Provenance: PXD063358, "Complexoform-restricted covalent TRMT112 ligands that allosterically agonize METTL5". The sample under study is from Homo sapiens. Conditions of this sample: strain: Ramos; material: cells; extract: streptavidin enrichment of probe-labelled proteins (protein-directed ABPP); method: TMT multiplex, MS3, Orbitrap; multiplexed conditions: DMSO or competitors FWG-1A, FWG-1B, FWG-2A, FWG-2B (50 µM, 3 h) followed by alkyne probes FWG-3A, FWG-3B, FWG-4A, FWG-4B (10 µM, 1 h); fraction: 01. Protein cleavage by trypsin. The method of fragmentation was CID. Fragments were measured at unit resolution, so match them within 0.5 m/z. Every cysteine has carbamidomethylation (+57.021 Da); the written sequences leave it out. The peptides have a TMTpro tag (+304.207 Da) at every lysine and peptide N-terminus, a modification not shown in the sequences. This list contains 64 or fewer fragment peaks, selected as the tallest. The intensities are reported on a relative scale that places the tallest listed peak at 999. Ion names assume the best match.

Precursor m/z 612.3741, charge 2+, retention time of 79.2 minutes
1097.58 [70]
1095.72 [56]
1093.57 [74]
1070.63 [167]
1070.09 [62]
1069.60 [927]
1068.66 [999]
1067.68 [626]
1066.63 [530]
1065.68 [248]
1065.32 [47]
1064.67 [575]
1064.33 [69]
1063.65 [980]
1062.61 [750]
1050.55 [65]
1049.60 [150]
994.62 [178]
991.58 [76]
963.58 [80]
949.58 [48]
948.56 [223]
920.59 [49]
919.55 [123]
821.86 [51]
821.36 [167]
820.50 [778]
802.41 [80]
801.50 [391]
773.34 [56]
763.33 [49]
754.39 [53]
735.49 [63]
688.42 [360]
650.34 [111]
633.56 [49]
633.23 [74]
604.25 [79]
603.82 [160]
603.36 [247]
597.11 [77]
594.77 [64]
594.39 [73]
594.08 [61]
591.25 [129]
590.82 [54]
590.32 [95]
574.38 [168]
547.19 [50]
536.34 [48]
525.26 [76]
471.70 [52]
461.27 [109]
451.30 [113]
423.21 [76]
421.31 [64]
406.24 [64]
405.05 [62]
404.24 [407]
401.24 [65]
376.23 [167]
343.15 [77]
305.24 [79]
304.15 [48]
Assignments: y3 = 423.21 | y4 = 536.34 | y5 = 650.34 | y7 = 820.50 | b1 = 404.24 | b2 = 461.27 | b3 = 574.38 | b4 = 688.42 | b5 = 801.50 | b6 = 948.56 | b7 = 1049.60 | y3-NH3 = 406.24 | y5-NH3 = 633.23 | a1 = 376.23 | prec-H2O 2+ = 603.36 | b1 13C = 405.05 | y7 13C = 821.36 | b6 13C = 949.58 | b7 13C = 1050.55
Possible sequences:
* VGINIFTR (confidence 99%)
Calculated monoisotopic mass: 1222.7358 Da | Error: -1.8 ppm | Matched intensity: 30% | Bonds covered: 7 of 7 | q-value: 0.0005 | Protein match: Avidin (AVD, P02701) | Position in protein: 139-146 | Taxon: Gallus gallus | Observed mass: 1222.734 Da